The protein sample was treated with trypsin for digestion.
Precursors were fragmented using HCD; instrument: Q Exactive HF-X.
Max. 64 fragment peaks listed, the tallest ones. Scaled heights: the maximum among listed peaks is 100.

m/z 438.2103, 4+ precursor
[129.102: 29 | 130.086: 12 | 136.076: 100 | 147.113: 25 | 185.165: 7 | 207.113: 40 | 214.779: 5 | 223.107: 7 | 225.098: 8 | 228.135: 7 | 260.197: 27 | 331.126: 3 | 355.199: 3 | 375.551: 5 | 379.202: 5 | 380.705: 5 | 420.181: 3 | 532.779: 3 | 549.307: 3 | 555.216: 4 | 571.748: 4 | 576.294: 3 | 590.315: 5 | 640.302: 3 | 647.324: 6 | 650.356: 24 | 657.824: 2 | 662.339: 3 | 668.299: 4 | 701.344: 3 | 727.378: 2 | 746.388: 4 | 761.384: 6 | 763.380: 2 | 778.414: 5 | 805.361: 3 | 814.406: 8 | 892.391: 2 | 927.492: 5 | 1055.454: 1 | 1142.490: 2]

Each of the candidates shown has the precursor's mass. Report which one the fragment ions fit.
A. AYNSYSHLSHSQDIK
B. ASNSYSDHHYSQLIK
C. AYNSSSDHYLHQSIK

Option A.

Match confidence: 99%
Peak annotations: 129.102: y1-H2O, 130.086: y1-NH3, 136.076: imm Y, 147.113: y1, 207.113: a2, 225.098: SH internal, 260.197: y2, 331.126: SQD internal, 532.779: y9++, 576.294: y10++, 590.315: y5, 657.824: y11++, 701.344: y12++, 727.378: y6, 814.406: y7, 927.492: y8